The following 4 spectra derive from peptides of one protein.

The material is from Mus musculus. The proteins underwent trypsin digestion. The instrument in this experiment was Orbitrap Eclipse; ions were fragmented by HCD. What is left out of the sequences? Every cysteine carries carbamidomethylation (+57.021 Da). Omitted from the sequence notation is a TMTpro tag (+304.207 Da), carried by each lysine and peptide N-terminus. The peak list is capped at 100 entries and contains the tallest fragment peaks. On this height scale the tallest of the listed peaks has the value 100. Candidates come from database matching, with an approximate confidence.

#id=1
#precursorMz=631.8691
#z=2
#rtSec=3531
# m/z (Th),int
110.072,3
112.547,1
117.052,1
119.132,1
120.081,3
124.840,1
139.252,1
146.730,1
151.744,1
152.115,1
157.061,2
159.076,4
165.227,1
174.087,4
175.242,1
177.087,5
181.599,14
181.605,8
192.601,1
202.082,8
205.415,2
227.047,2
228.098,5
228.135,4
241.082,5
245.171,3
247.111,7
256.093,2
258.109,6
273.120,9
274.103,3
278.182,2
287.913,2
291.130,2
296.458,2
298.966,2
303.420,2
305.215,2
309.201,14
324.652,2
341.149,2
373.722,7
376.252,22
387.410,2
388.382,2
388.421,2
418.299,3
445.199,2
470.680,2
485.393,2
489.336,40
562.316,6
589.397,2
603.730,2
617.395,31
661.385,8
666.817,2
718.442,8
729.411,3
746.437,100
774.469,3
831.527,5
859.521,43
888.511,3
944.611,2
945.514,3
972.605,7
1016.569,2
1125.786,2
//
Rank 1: AIQELLNSA (99%)
Peak labels:
* 177.087 = y2
* 291.130 = y3
* 376.252 = b1
* 489.336 = b2
* 617.395 = b3
* 746.437 = b4
* 859.521 = b5
* 972.605 = b6
* 159.076 = y2-H2O
* 273.120 = y3-H2O
* 274.103 = y3-NH3
* 729.411 = b4-NH3
* 589.397 = a3
* 718.442 = a4
* 831.527 = a5
* 944.611 = a6
* 174.087 = NS-CO internal
* 202.082 = NS internal
* 228.135 = LN internal
* 258.109 = QE internal
* 305.215 = intact tag

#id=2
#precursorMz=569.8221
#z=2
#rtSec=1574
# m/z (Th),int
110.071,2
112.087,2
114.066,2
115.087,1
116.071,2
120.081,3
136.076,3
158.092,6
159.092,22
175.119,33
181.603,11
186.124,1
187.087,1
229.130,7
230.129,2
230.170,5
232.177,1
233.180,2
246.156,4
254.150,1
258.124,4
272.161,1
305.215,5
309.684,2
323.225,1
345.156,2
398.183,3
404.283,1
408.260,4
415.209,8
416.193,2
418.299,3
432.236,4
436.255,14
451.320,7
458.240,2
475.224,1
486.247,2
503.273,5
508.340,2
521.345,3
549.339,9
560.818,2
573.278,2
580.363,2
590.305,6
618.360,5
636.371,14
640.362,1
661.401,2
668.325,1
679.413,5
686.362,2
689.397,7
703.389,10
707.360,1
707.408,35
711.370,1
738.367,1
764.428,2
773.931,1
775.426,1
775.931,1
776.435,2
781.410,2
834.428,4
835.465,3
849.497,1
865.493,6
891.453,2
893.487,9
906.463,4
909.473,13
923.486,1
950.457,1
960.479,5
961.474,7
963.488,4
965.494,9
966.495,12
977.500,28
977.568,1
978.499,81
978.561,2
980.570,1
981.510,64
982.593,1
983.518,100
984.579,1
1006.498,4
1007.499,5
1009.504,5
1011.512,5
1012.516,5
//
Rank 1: MISAWAR (99%)
Peak labels:
* 175.119 = y1
* 246.156 = y2
* 432.236 = y3
* 503.273 = y4
* 590.305 = y5
* 703.389 = y6
* 436.255 = b1
* 549.339 = b2
* 636.371 = b3
* 707.408 = b4
* 893.487 = b5
* 158.092 = y1-NH3
* 229.130 = y2-NH3
* 415.209 = y3-NH3
* 486.247 = y4-NH3
* 573.278 = y5-NH3
* 686.362 = y6-NH3
* 618.360 = b3-H2O
* 689.397 = b4-H2O
* 408.260 = a1
* 521.345 = a2
* 679.413 = a4
* 865.493 = a5
* 560.818 = precursor-H2O^2
* 254.150 = ISA-H2O internal
* 272.161 = ISA internal
* 345.156 = SAW internal
* 416.193 = SAWA internal
* 458.240 = ISAW internal
* 112.087 = imm(R-NH3)
* 159.092 = imm(W)
* 305.215 = intact tag

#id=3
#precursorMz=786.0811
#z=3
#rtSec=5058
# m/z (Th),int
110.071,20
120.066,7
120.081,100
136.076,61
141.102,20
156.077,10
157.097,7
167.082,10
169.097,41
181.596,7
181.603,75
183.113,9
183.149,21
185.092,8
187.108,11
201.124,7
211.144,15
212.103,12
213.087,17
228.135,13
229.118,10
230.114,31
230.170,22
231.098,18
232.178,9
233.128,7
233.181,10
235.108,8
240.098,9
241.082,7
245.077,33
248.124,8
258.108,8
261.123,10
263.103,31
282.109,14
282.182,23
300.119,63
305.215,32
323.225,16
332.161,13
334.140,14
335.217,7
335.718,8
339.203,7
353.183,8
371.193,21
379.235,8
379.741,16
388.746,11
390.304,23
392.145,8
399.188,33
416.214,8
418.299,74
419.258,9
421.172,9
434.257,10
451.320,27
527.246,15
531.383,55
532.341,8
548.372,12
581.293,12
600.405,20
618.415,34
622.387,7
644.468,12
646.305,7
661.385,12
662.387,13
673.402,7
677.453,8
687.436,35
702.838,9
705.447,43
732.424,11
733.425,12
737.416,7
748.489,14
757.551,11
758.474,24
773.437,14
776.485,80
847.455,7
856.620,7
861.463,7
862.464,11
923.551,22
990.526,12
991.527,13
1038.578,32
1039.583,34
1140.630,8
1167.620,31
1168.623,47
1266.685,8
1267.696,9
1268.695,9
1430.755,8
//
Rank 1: LLSSAFDEVYPALPSDVQT (99%)
Peak labels:
* 120.066 = y1
* 248.124 = y2
* 646.305 = y6
* 418.299 = b1
* 531.383 = b2
* 618.415 = b3
* 705.447 = b4
* 776.485 = b5
* 923.551 = b6
* 1038.578 = b7
* 1167.620 = b8
* 1266.685 = b9
* 230.114 = y2-H2O
* 231.098 = y2-NH3
* 600.405 = b3-H2O
* 687.436 = b4-H2O
* 758.474 = b5-H2O
* 390.304 = a1
* 677.453 = a4
* 748.489 = a5
* 282.109 = PSD-H2O internal
* 282.182 = PAL internal
* 300.119 = PSD internal
* 332.161 = YPA internal
* 334.140 = AFD internal
* 379.235 = PALP internal
* 392.145 = FDE internal
* 399.188 = PSDV internal
* 421.172 = SAFD internal
* 527.246 = PSDVQ internal
* 581.293 = PALPSD internal
* 120.081 = imm(F)
* 136.076 = imm(Y)
* 305.215 = intact tag
* 1039.583 = b7 13C
* 1267.696 = b9 13C
* 1268.695 = b9 13C2

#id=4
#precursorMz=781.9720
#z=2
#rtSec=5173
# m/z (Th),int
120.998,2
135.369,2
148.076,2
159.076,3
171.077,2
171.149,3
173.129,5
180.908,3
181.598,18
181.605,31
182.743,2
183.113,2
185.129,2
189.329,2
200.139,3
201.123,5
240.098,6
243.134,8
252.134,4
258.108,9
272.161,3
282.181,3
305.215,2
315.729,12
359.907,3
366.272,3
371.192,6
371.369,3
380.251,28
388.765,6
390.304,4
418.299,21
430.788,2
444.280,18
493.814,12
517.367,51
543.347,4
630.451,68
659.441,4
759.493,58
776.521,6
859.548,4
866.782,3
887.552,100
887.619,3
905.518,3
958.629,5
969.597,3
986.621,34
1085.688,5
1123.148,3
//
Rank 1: LVLEQVVTSIAS (99%)
Peak labels:
* 418.299 = b1
* 517.367 = b2
* 630.451 = b3
* 759.493 = b4
* 887.552 = b5
* 986.621 = b6
* 1085.688 = b7
* 159.076 = y2-H2O
* 272.161 = y3-H2O
* 969.597 = b6-NH3
* 390.304 = a1
* 958.629 = a6
* 173.129 = VT-CO internal
* 183.113 = VT-H2O internal
* 185.129 = IA internal
* 201.123 = VT internal
* 240.098 = EQ-H2O internal
* 243.134 = LE internal
* 258.108 = EQ internal
* 371.192 = LEQ internal
* 305.215 = intact tag

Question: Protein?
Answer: Importin-5 (Ipo5, Q8BKC5).

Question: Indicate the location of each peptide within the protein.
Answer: LLSSAFDEVYPALPSDVQT (69-87), LVLEQVVTSIAS (507-518), MISAWAR (604-610), AIQELLNSA (1089-1097).

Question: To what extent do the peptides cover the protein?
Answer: 4% of the sequence (47 out of 1097 residues).